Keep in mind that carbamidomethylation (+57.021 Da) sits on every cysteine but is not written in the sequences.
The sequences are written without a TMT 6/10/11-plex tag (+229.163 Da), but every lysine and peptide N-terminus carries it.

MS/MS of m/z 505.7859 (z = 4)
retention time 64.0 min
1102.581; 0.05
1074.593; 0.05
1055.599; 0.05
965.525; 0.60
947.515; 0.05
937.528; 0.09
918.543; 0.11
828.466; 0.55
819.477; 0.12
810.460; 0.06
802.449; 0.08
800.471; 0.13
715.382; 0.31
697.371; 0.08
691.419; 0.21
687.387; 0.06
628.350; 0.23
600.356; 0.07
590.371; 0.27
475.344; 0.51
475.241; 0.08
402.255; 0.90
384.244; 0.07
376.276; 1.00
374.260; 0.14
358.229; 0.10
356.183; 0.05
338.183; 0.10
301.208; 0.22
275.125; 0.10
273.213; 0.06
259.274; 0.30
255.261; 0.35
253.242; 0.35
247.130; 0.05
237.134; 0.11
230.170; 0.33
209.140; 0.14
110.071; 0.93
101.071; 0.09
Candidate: ATPESLHHVQTDVK
ID confidence: secure
PTMs: only the fixed ones; Molecular formula: C83[13C]8H148N22[15N]2O27; Calculated mass: 2019.1155 Da; Mass error: -0.5 ppm; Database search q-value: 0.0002; Stretches of unproven order: P3-E4
Interpreted peaks: 376.276 y(1)+, 110.071 imm H, 402.255 b(2)+, 965.525 b(7)+, 828.466 b(6)+, 475.344 y(2)+, 230.170 tag ion, 715.382 b(5)+, 590.371 y(3)+, 628.350 b(4)+, 301.208 b(1)+, 691.419 y(4)+, 374.260 a(2)+, 209.140 internal HV-CO, 800.471 a(6)+, 819.477 y(5)+, 237.134 internal HV, 918.543 y(6)+, 275.125 internal HH, 338.183 internal SLH, 937.528 a(7)+, 101.071 imm Q, 802.449 y(5)-NH3+, 475.241 internal SLHH, 697.371 b(5)-H2O+, 600.356 a(4)+, 384.244 b(2)-H2O+, 273.213 a(1)+, 810.460 b(6)-H2O+, 687.387 a(5)+, 947.515 b(7)-H2O+, 1102.581 b(8)+, 1055.599 y(7)+, 1074.593 a(8)+, 247.130 internal HH-CO

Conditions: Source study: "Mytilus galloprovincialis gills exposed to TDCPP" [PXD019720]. Taxonomy: Mytilus galloprovincialis. Sample details: run type: fraction series; material: gills; mixed conditions: control, solvent control (acetone) and TDCPP 10 µg/L at 7 and 28 days; extract: high pH reversed-phase peptide fraction; fraction: fraction 7. For digestion, trypsin was used. Mass spectrometer: LTQ Orbitrap Elite.